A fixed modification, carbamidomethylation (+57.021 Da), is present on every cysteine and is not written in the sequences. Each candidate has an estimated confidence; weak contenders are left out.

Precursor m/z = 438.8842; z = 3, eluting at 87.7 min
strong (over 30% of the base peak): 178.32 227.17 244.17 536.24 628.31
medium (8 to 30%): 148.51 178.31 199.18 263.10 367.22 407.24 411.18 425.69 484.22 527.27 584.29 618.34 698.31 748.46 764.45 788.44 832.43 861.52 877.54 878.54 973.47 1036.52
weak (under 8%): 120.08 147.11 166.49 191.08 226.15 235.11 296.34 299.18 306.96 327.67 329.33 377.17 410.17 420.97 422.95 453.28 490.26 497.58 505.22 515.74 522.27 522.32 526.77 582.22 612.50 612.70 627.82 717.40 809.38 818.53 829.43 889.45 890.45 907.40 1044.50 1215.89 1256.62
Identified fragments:
y1 +K: 147.11
y2 +P: 244.17
y6 2+: 367.22
y9 2+ +FGD: 526.77
y10 2+ +D: 584.29
z5: 618.34
z6 +V: 717.40
z7 +D: 832.43
z8 +G: 889.45
z9 +F: 1036.52
b2 +FD: 263.10
b3 +F: 410.17
b5 +GD: 582.22
b7 +VK: 809.38
b9 2+ +FD: 536.24
c4: 484.22
c6 +DV: 698.31
c8 +KF: 973.47
y2-H2O: 226.15
z8+H: 890.45
a2: 235.11
internal-DVKF: 490.26
imm. F: 120.08
Top hit: FDFGDVKFDPK
Estimated confidence: firm, 99%
Chemical formula: C63H87N13O18
Share of listed intensity explained: 40%
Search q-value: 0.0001

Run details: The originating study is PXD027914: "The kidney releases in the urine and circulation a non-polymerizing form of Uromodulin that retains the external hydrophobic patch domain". Proteins were digested with trypsin. Fragmented by EThcD.